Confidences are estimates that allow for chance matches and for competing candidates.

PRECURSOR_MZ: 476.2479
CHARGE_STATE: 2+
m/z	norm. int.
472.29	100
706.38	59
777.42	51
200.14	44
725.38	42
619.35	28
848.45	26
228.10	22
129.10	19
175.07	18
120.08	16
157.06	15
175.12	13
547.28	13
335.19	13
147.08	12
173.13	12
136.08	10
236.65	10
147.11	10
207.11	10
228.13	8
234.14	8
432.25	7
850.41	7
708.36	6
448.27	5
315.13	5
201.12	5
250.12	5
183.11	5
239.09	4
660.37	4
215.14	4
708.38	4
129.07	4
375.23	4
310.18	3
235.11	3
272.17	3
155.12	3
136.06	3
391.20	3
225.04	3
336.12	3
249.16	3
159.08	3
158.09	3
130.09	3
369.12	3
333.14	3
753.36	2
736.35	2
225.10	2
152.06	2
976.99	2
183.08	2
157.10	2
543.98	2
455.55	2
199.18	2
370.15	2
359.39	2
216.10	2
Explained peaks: y1 at 175.12, y3 at 375.23, y4 at 472.29, y4 2+ at 236.65, y5 at 619.35, y5 2+ at 310.18, y6 at 706.38, y7 at 777.42, b2 at 175.07, b4 at 333.14, y1-NH3 at 158.09, y4-NH3 2+ at 228.13, b2-H2O at 157.06, b3-H2O at 228.10, b4-H2O at 315.13, a2 at 147.08, int. SA at 159.08, int. VT-CO at 173.13, int. VT-H2O at 183.11, int. VT at 201.12, int. SF-CO at 207.11, int. SF at 235.11, Imm-F at 120.08
Peptide call: SSASFPVTR
Posterior probability: 99%
Alternatives: none in contention
Modifications: none; Molecular formula: C41H66N12O14; Calculated mass: 950.4821 Da; Share of listed intensity explained: 59%; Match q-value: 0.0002; Measured neutral mass: 950.481 Da; Order not shown by the fragments: V7-T8

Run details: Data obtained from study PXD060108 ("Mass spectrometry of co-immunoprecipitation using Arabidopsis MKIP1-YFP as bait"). This sample is of Arabidopsis thaliana origin. Sample conditions: strain: Col-0; extract: anti-YFP co-immunoprecipitate. The digest was prepared with trypsin. Measured on Q Exactive. Fragment peaks have been charge-reduced to 1+ wherever their charge could be determined.